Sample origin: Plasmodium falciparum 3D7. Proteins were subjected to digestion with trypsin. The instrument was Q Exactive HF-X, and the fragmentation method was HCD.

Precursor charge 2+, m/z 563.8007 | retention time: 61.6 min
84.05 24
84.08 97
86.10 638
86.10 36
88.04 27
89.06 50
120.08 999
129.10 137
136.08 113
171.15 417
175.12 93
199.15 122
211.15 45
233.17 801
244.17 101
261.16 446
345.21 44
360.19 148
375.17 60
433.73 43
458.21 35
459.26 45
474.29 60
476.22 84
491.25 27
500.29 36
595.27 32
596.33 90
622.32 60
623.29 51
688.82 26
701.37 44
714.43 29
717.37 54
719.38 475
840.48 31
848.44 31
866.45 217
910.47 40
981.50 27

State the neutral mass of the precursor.
M = (m/z − 1.00728) × 2 = 1125.587 Da.

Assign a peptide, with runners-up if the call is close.
FLFPYNTPK
Confidence in the match: 99%

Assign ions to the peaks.
84.08 immonium K-NH3 | 86.10 immonium L/I | 120.08 immonium F | 129.10 y1-H2O | 136.08 immonium Y | 233.17 a2 | 244.17 y2 | 261.16 b2 | 345.21 y3 | 360.19 y6 2+ | 375.17 int PYN | 433.73 y7 2+ | 459.26 y4 | 476.22 int PYNT | 622.32 y5 | 701.37 y6-H2O | 719.38 y6 | 848.44 y7-H2O | 866.45 y7

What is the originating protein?
asparagine synthase (glutamine-hydrolyzing) (PF3D7_0309500, O77330), residues 521 to 529.

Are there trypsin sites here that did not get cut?
There are none.

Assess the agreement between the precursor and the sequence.
m/z calculated: 563.8002. Resulting error: +0.9 ppm.